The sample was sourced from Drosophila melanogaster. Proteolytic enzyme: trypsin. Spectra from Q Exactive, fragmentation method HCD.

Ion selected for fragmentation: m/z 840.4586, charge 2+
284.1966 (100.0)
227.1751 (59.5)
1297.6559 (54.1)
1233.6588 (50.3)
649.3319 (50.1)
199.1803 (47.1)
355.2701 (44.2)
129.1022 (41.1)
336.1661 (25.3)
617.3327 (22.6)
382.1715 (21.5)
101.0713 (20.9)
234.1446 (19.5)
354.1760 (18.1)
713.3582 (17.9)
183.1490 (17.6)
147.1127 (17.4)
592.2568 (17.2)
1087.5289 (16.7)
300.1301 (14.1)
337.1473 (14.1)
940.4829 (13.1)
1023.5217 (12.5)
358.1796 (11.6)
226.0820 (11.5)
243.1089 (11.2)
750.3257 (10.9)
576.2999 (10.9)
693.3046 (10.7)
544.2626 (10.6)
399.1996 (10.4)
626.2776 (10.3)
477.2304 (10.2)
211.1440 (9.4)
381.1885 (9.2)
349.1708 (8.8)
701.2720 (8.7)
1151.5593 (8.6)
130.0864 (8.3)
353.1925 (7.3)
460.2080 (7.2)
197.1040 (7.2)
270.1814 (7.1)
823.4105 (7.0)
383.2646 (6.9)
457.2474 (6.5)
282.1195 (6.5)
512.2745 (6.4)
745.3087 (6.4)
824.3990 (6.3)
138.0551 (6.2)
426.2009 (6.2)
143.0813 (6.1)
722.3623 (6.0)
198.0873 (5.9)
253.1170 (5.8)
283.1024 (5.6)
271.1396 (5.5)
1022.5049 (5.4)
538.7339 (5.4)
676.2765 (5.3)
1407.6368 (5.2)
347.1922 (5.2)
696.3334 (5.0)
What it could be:
- LLGVPIM(ox)VQHTQAEK - 0.99
Molecular formula: C74H126N20O22S
Mass error: -3.0 ppm
Explained intensity: 66%
Bond coverage: 9 of 14
Taxon: Drosophila melanogaster
Precursor neutral mass: 1678.903 Da
Matched peaks: 101.0713 (imm Q) | 129.1022 (y_1-H2O+) | 130.0864 (y_1-NH3+) | 147.1127 (y_1+) | 183.1490 (internal-PI-CO) | 199.1803 (a_2+) | 211.1440 (internal-PI) | 227.1751 (b_2+) | 270.1814 (internal-LGV) | 284.1966 (b_3+) | 347.1922 (y_3+) | 355.2701 (a_4+) | 358.1796 (internal-PIM(ox)) | 383.2646 (b_4+) | 457.2474 (internal-VPIM(ox)) | 544.2626 (y_9++) | 576.2999 (y_5+) | 617.3327 (y_11-CH4SO++) | 649.3319 (y_11++) | 696.3334 (y_6-NH3+) | 713.3582 (y_6+) | 722.3623 (internal-PIM(ox)VQH) | 823.4105 (y_7-H2O+) | 940.4829 (y_8+) | 1023.5217 (y_9-CH4SO+) | 1087.5289 (y_9+) | 1233.6588 (y_11-CH4SO+) | 1297.6559 (y_11+)